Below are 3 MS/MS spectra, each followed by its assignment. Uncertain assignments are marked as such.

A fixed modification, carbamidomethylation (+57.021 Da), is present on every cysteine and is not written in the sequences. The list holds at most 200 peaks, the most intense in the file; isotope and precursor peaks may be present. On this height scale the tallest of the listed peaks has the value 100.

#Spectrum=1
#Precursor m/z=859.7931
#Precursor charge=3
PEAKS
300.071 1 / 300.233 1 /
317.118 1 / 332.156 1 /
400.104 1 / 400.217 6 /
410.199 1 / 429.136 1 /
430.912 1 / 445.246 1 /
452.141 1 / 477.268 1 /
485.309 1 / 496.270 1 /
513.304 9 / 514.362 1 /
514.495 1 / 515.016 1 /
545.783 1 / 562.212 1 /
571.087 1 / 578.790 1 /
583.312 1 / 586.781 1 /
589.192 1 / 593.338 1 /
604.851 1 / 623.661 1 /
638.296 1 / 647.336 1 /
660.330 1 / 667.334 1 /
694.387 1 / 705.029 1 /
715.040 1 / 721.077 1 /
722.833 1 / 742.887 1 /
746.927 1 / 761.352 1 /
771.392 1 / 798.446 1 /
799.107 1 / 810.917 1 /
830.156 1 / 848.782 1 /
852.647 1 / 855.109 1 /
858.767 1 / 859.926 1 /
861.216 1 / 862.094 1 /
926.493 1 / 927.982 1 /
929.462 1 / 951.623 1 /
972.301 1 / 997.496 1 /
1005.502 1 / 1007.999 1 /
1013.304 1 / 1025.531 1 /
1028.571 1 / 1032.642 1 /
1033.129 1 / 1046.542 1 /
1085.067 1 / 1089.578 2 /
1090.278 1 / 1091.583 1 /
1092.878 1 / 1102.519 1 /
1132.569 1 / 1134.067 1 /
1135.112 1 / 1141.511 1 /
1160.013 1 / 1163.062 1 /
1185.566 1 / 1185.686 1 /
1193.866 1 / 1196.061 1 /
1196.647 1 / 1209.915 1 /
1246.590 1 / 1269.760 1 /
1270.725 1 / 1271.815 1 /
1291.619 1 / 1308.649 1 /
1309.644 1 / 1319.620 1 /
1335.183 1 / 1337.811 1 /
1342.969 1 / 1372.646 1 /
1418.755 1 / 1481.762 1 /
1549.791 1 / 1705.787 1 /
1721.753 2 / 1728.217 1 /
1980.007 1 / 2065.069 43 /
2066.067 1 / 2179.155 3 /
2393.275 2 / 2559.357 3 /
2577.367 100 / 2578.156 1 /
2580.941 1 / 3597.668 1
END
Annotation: 400.217 is b(3)+, 445.246 is int PIFS, 485.309 is a(4)+, 513.304 is b(4)+, 647.336 is y(5)+, 810.917 is y(15)++, 1028.571 is b(9)+, 1089.578 is y(20)++, 1196.647 is y(21)++, 1291.619 is y(11)-NH3+, 1308.649 is y(11)+, 1549.791 is y(14)+, 2065.069 is y(19)+, 2066.067 is y(19)+ iso1, 2577.367 is precursor+
ID: GQK[hydroxyisobutyryl]IPIFSAAGLPHNEIAAQICR
Estimated probability: 0.40
Alternatives: none

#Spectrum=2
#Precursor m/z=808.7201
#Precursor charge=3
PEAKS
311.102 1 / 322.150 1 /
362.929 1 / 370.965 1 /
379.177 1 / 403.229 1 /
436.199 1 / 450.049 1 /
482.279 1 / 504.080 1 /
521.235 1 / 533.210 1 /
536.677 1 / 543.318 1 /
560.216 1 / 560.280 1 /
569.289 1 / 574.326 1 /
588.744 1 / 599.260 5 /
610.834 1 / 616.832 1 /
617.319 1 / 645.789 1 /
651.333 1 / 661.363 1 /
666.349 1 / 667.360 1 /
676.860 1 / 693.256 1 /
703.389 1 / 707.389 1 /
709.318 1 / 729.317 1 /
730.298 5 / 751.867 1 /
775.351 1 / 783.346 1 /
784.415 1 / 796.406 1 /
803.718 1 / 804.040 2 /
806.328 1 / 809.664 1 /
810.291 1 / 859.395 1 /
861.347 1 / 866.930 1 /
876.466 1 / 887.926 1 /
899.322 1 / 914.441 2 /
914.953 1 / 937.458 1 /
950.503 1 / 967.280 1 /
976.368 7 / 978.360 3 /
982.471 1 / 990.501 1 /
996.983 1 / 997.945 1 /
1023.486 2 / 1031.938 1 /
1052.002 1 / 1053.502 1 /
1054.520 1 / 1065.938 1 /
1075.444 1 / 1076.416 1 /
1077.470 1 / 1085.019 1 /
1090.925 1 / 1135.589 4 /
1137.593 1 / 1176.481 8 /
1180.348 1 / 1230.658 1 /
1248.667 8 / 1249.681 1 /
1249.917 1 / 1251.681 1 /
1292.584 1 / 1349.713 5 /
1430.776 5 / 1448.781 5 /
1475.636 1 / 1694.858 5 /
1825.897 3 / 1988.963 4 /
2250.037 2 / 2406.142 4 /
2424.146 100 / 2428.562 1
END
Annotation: 322.150 is y(2)+, 379.177 is y(3)+, 436.199 is y(4)+, 588.744 is y(10)++, 599.260 is y(5)+, 666.349 is b(12)-H2O++, 709.318 is y(12)++, 729.317 is y(13)-NH3++, 730.298 is y(6)+, 861.347 is y(7)+, 950.503 is b(8)+, 976.368 is y(8)+, 990.501 is b(9)-NH3+, 1023.486 is b(18)++, 1052.002 is b(19)++, 1075.444 is y(9)+, 1135.589 is b(10)+, 1176.481 is y(10)+, 1230.658 is b(11)-H2O+, 1248.667 is b(11)+, 1249.681 is b(11)+ iso1, 1349.713 is b(12)+, 1430.776 is b(13)-H2O+, 1448.781 is b(13)+, 1694.858 is b(15)+, 1825.897 is b(16)+, 1988.963 is b(17)+, 2250.037 is b(20)+, 2424.146 is precursor+
ID: QQHGK[Lactyl]TVVGQITVDMMYGGM[Oxidation]R
Estimated probability: 0.90
Alternatives: none

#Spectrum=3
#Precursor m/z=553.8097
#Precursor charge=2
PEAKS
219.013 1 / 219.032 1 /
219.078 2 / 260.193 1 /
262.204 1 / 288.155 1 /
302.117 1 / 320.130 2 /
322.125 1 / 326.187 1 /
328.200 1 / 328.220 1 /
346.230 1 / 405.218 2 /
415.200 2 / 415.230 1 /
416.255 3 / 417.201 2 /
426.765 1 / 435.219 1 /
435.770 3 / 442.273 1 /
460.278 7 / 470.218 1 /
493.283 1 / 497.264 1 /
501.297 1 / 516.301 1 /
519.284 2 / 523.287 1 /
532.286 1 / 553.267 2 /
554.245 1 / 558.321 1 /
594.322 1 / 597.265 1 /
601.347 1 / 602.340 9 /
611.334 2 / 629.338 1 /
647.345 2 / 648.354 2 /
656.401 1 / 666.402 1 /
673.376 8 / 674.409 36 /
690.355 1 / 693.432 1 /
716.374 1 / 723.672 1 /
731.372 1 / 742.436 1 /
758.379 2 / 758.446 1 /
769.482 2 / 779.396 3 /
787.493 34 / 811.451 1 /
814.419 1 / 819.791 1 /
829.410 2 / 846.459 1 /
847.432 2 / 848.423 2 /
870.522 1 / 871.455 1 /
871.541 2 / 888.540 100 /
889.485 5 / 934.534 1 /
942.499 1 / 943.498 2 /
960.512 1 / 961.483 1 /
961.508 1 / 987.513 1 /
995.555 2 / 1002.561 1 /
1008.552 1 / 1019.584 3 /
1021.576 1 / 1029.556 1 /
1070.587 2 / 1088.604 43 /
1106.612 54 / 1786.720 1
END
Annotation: 219.078 is b(2)+, 260.193 is y(2)+, 302.117 is b(3)-H2O+, 320.130 is b(3)+, 415.200 is b(4)-H2O+, 435.770 is y(7)-H2O++, 442.273 is y(4)-H2O+, 460.278 is y(4)+, 501.297 is y(8)-H2O++, 629.338 is b(5)-H2O+, 647.345 is b(5)+, 656.401 is y(5)-H2O+, 674.409 is y(5)+, 758.379 is b(6)-H2O+, 769.482 is y(6)-H2O+, 787.493 is y(6)+, 829.410 is b(7)-H2O+, 847.432 is b(7)+, 870.522 is y(7)-H2O+, 888.540 is y(7)+, 942.499 is b(8)-H2O+, 943.498 is b(8)-NH3+, 960.512 is b(8)+, 1002.561 is y(8)-NH3+, 1019.584 is y(8)+, 1106.612 is precursor+
ID: SMTLK[hydroxyisobutyryl]EAIK
Estimated probability: 0.90
Alternatives: none

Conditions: The biological source of the sample is Mus musculus. Proteolytic enzyme: trypsin. The spectra were recorded on timsTOF Pro. The peak lists were processed by MaxQuant, which moves fragments of known charge to their 1+ m/z.